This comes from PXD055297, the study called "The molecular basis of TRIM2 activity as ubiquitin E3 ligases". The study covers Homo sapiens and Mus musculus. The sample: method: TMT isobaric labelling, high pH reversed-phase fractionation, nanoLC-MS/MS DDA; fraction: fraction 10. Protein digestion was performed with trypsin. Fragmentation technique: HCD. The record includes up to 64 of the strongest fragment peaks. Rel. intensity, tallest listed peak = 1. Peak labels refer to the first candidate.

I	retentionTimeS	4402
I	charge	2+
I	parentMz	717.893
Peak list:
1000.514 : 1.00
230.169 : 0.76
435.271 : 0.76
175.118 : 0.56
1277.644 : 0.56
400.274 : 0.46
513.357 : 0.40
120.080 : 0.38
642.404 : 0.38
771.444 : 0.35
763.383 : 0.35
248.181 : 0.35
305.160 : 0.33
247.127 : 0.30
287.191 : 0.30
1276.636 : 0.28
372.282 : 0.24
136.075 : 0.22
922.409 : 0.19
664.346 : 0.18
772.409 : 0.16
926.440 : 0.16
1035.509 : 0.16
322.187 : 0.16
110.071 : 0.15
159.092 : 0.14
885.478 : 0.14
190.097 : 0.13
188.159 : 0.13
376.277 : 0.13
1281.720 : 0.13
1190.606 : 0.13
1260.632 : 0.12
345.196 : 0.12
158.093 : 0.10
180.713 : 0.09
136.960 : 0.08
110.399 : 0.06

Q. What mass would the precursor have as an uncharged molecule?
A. Evaluating 2 × (m/z − 1.00728) gives 1433.771 Da.

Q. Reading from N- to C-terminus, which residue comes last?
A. R, arginine.

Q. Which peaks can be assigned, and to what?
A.
mz,ion
120.080,immonium F
158.093,y1-NH3
175.118,y1
230.169,cleaved tag
287.191,b1
305.160,y2-NH3
322.187,y2
372.282,a2
400.274,b2
435.271,y3
513.357,b3
642.404,b4
664.346,y5
771.444,b5
885.478,b6
1000.514,b7
1035.509,y8

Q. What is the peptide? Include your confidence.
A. (tmt)-GLLEENDIFR (99%)